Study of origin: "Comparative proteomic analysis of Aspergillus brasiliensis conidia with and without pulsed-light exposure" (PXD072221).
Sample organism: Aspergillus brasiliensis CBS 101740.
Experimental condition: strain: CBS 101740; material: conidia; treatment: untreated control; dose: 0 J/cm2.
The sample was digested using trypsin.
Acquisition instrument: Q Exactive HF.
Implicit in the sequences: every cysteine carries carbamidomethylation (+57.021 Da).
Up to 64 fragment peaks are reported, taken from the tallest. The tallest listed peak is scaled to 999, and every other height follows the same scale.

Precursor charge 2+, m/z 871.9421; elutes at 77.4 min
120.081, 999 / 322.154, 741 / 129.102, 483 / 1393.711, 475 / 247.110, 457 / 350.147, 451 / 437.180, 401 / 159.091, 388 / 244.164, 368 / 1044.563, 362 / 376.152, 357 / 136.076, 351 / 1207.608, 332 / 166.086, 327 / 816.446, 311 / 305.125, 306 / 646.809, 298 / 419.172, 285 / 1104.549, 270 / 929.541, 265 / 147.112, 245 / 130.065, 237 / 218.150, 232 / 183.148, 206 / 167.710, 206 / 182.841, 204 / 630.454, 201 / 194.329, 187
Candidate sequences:
1. WYSVYDLGNSAVGLAK, confident
Mods: none
Calculated mass: 1741.8675 Da
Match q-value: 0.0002
Source protein: saccharopepsin (ASPBRDRAFT_203769, A0A1L9UWL2)
Position in protein: 381-396
Neutral mass: 1741.870 Da
Residues the ladder does not order: W1-Y2, G8-L14
Labelled peaks: 129.102 [y1-H2O], 136.076 [imm Y], 147.112 [y1], 159.091 [imm W], 218.150 [y2], 322.154 [a2], 350.147 [b2], 419.172 [b3-H2O], 437.180 [b3], 816.446 [y9], 929.541 [y10], 1044.563 [y11], 1207.608 [y12], 1393.711 [y14]